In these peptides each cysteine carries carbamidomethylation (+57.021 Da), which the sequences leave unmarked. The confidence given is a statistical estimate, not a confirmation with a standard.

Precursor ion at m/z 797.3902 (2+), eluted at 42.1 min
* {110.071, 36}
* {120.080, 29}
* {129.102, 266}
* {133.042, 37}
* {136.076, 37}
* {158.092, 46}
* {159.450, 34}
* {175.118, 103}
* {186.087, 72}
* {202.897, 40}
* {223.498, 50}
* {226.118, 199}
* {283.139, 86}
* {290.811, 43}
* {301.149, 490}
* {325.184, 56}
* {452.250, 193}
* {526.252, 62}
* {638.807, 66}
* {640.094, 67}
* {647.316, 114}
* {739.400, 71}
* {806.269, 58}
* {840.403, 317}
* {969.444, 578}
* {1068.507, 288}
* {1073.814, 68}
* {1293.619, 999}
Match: KGDPQVEYQCTIR
Certainty: highly likely
Next best: n/a
Precursor mass error: +2.6 ppm | Share of listed intensity explained: 77% | Backbone bonds with an ion: 5 of 12 | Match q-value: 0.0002 | Source protein: FERM domain-containing protein (MEDL_69040, A0A8S3VI75) | Species: Mytilus edulis | Precursor neutral mass: 1592.766 Da | Stretches of unproven order: K1-D3, P4-Q5, Y8-I12
Annotated peaks:
mz,ion
175.118,y1
840.403,y6
969.444,y7
1068.507,y8
1293.619,y10
647.316,y10(2+)
301.149,b3
526.252,b5
158.092,y1-NH3
638.807,y10-NH3(2+)
283.139,b3-H2O
226.118,internal PQ
325.184,internal PQV
133.042,imm(C(cam))
136.076,imm(Y)

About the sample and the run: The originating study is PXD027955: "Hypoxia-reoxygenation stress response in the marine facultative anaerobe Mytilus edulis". Sample from Mytilus edulis. Recorded for this sample: material: digestive gland mitochondria; extract: phosphoprotein enrichment; treatment: hypoxia-reoxygenation (10 min anoxia, 15 min reoxygenation). Peptides were produced with trypsin as the protease. Instrument for these spectra: Q Exactive.